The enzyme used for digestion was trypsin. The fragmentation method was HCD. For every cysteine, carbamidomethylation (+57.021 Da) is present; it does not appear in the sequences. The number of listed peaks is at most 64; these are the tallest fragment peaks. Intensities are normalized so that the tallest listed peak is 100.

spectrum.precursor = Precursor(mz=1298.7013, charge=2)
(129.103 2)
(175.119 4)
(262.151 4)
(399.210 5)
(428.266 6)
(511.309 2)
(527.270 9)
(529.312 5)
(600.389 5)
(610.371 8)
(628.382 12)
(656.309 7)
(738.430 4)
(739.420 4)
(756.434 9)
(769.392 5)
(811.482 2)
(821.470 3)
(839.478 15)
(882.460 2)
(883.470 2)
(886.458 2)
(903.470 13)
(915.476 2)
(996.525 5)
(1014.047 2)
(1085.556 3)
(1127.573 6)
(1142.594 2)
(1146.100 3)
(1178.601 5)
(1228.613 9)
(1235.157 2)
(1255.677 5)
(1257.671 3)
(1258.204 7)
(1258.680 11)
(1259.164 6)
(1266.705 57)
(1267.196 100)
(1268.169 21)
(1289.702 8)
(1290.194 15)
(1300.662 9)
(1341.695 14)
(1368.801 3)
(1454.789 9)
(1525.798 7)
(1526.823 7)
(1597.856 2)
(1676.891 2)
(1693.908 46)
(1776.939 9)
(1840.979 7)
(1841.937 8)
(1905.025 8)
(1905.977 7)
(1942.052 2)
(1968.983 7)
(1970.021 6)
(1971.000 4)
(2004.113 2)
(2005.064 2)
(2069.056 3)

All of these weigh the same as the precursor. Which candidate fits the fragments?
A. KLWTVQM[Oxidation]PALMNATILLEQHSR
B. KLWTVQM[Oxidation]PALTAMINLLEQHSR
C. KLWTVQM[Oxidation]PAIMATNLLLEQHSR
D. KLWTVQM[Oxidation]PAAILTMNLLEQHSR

Selected: D, KLWTVQM[Oxidation]PAAILTMNLLEQHSR. Count the b and y ions that match: 14 for A, 15 for B, 14 for C and 21 for D.

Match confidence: high, 99%
Annotation:
175.12 y1
262.15 y2
399.21 y3
428.27 b3
511.31 b4-H2O
527.27 y4
529.31 b4
600.39 a5
610.37 b5-H2O
628.38 b5
656.31 y5
738.43 b6-H2O
739.42 b6-NH3
756.43 b6
769.39 y6
839.48 b7-CH4SO
886.46 b7-NH3
903.47 b7
996.53 y8
1127.57 y9
1142.59 b10
1228.61 y10
1255.68 b11
1289.70 parent-H2O^2
1290.19 parent-NH3^2
1341.70 y11
1454.79 y12
1525.80 y13
1676.89 y15-NH3
1693.91 y15
1776.94 y16-CH4SO
1968.98 y17